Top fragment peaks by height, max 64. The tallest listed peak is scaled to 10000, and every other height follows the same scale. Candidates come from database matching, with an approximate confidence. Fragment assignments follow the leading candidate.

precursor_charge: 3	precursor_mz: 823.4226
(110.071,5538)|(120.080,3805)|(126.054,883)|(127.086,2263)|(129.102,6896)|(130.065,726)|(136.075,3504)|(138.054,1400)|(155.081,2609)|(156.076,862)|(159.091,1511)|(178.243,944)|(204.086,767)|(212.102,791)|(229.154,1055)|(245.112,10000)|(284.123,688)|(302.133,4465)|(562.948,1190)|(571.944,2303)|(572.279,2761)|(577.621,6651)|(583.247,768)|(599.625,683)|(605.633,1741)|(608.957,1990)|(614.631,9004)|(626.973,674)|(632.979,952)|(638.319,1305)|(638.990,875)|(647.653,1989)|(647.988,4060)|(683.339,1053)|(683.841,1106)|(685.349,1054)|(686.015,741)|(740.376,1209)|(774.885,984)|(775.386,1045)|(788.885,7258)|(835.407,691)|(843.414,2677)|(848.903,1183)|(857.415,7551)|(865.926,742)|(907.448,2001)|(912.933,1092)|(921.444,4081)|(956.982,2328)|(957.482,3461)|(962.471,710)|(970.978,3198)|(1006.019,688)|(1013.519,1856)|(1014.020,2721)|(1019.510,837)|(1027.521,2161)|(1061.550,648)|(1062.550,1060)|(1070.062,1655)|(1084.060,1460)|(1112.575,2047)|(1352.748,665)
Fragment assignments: 110.071 immonium H, 159.091 immonium W, 245.112 y2, 284.123 y3-H2O, 302.133 y3, 583.247 b5, 683.339 b11++, 683.841 b11++ M+1, 788.885 b13++, 848.903 b14-NH3++, 857.415 b14++, 912.933 b15-NH3++, 921.444 b15++, 962.471 b16-NH3++, 970.978 b16++, 1027.521 b17++, 1084.060 b18++, 1112.575 b19++
Peptide candidates:
1) (pyro)-QGEERPRLWVMPNHQVLLGPE | probable, 90%
Precursor error: +1.2 ppm
Explained intensity: 38%
Backbone bonds with an ion: 9 of 20
Observed mass: 2467.246 Da
Residues the ladder does not order: Q1-R5, P6-M11, P12-N13, P20-E21

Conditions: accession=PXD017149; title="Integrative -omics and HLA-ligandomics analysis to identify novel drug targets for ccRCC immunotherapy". The sample was prepared from Homo sapiens. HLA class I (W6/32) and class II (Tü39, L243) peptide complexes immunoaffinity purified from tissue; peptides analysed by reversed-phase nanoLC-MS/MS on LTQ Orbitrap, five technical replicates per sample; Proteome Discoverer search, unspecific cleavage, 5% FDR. Sample conditions: material: tumor tissue; clinical group: clear cell renal cell carcinoma; extract: HLA class II peptides (Tü39 and L243 immunoprecipitation). A protease was not used on the sample before the peptides were measured. Instrument = LTQ Orbitrap; fragmentation = HCD.